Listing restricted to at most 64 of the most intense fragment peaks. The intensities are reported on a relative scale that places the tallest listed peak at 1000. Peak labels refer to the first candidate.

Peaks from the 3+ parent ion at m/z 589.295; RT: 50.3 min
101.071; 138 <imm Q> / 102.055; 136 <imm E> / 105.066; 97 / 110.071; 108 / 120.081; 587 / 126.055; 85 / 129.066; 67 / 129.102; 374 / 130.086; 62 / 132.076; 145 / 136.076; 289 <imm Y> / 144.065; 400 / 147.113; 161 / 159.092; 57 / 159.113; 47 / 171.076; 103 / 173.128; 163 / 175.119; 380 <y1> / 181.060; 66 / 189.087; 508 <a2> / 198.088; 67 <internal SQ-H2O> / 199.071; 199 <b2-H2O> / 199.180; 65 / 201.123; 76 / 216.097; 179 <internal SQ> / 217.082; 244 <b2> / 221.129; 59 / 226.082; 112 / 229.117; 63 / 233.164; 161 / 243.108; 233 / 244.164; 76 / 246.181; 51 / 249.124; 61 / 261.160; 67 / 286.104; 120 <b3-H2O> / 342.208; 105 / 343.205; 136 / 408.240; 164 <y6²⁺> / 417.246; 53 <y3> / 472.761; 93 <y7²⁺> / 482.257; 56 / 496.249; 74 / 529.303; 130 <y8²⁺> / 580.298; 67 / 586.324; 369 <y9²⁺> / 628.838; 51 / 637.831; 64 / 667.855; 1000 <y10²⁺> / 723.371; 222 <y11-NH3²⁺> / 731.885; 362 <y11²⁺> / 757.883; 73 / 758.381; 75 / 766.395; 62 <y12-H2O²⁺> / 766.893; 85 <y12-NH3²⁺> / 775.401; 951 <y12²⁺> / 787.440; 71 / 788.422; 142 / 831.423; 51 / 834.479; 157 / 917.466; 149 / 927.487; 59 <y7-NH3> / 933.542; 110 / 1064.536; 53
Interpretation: DTSQYNLEIRELER
Probability: 99%
Elemental formula: C74H120N22O28
Backbone bonds with an ion: 9 of 13
Protein match: Coiled-coil domain-containing protein 63 (CCDC63, Q8NA47)
Location: 241-254
Taxon: Homo sapiens

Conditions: Material from Homo sapiens was analysed. Experimental condition: material: ejaculated spermatozoa. Cleavage enzyme: trypsin. Ion dissociation was performed by HCD.